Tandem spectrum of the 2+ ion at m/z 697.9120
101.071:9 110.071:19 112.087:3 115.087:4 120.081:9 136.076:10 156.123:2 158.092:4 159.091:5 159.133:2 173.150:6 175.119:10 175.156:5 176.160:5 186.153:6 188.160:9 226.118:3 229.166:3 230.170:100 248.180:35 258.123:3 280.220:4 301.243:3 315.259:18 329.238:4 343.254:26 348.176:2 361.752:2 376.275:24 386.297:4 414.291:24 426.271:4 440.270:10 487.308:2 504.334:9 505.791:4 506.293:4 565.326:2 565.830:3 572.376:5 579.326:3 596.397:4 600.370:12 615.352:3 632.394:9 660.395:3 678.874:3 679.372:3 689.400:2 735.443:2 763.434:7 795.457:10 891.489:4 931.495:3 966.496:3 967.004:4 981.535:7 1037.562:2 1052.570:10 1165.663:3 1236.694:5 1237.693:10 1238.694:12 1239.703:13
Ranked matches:
1) (tmt)-LAWYQQK(tmt)	favoured
2) (tmt)-IAWYQQK(tmt)	outside chance
The sequence fits with Ile and with Leu.
Ion assignments (best match):
y1	376.275
y2	504.334
y3	632.394
y4	795.457
y5	981.535
y6	1052.570
b1	343.254
b2	414.291
b3	600.370
b4	763.434
b5	891.489
y2-NH3	487.308
a1	315.259
a2	386.297
a3	572.376
a4	735.443
precursor-NH3^2+	689.400
imm. Q	101.071
imm. Y	136.076
imm. W	159.091
whole tag	230.170

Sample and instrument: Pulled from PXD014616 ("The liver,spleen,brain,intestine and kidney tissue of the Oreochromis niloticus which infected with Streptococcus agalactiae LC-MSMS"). Origin (species): Oreochromis niloticus niloticus. Experimental condition: fraction: 10. The protease here was trypsin. Setup: Q Exactive, HCD.